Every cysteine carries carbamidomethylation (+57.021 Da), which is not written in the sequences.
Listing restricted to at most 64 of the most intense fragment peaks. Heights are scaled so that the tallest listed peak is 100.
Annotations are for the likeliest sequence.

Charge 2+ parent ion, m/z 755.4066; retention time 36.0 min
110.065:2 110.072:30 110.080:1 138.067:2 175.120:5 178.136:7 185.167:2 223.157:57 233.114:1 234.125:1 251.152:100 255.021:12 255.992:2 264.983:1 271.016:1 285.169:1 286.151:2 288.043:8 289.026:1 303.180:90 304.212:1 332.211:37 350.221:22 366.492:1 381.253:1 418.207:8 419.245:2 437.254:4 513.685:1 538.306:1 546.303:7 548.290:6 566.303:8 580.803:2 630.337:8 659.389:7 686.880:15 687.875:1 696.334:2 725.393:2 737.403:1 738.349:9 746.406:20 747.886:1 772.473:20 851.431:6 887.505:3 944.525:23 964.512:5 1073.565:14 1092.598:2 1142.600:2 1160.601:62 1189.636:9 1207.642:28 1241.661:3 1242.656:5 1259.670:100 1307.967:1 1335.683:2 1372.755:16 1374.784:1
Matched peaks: 175.12 -> y1 +R, 303.18 -> y2 +Q, 418.21 -> y3 +D, 546.30 -> y4 +K, 659.39 -> y5 +L, 772.47 -> y6 +L, 887.51 -> y7 +D, 944.53 -> y8 +G, 1073.57 -> y9 +E, 1160.60 -> y10 +S, 580.80 -> y10 2+, 1259.67 -> y11 +V, 630.34 -> y11 2+, 1372.76 -> y12 +L, 686.88 -> y12 2+, 251.15 -> b2 +HL, 350.22 -> b3 +V, 437.25 -> b4 +S, 566.30 -> b5 +E, 738.35 -> b7 +GD, 851.43 -> b8 +L, 964.51 -> b9 +L, 1207.64 -> b11 +KD, 285.17 -> y2-H2O, 286.15 -> y2-NH3, 1142.60 -> y10-H2O, 1241.66 -> y11-H2O, 332.21 -> b3-H2O, 419.25 -> b4-H2O, 548.29 -> b5-H2O, 1189.64 -> b11-H2O, 223.16 -> a2, 538.31 -> a5, 746.41 -> prec-H2O 2+, 110.07 -> imm(H), 1242.66 -> y11-H2O iso1
Putative IDs: {"HLVSEGDLLKDQR": "99%"}
Mods: none | Formula: C64H108N20O22 | Calculated monoisotopic mass: 1508.7947 Da | Precursor error: +2.6 ppm | Intensity explained: 92% | Source protein: Serine/threonine-protein kinase 40 (STK40, Q8N2I9) | Species: Homo sapiens | Observed mass: 1508.799 Da | Order not fixed by the main ion series: none

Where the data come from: Source organism: Homo sapiens. The sample was digested using trypsin. The data were collected using HCD fragmentation.